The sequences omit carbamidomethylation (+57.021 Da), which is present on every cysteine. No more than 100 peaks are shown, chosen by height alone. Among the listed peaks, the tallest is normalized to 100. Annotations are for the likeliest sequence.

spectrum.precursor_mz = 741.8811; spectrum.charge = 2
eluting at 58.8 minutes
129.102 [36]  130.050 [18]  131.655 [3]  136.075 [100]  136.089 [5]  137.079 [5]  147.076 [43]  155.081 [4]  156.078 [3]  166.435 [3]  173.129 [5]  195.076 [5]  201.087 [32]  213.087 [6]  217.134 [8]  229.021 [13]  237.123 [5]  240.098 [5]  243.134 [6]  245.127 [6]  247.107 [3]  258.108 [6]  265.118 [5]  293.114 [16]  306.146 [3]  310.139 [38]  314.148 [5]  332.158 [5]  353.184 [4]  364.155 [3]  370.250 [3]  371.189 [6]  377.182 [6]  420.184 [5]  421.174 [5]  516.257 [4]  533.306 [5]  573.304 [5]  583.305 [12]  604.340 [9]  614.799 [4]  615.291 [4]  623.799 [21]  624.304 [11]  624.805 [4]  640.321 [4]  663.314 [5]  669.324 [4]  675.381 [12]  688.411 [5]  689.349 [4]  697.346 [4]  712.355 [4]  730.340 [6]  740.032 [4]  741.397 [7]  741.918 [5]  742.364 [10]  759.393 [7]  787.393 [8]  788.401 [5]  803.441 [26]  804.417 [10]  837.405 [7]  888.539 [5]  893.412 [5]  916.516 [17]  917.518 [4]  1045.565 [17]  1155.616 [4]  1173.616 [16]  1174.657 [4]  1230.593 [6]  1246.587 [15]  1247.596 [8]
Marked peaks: [(136.075, "immonium Y"), (147.076, "y1"), (310.139, "y2"), (803.441, "b8"), (130.050, "y1-17"), (916.516, "b9"), (1045.565, "b10"), (293.114, "y2-17"), (1173.616, "b11"), (675.381, "b7"), (604.340, "b6"), (243.134, "int. LE"), (371.189, "int. QLE"), (377.182, "int. AAYA"), (258.108, "int. EQ"), (533.306, "b5"), (240.098, "int. EQ-18"), (421.174, "y3-17"), (420.184, "y3-18"), (137.079, "immonium Y M+1"), (1155.616, "b11-18"), (917.518, "b9 M+1"), (353.184, "int. QLE-18"), (306.146, "int. AAY")]
ID: KVAAYAAQLEQYQ - 99%
Modifications: none; Monoisotopic mass: 1481.7514 Da; Precursor error: -2.6 ppm; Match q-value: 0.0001; Observed mass: 1481.748 Da; Order not fixed by the main ion series: K1-Y5

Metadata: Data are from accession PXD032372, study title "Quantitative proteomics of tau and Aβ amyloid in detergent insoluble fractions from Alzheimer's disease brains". Biological source: Homo sapiens. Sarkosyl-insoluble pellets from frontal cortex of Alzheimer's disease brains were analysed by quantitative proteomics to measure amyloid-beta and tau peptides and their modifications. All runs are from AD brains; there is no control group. The sample: material: frontal cortex; clinical group: Alzheimer's disease. Digestion: Lys-N. Instrument and fragmentation method: Orbitrap Eclipse, HCD.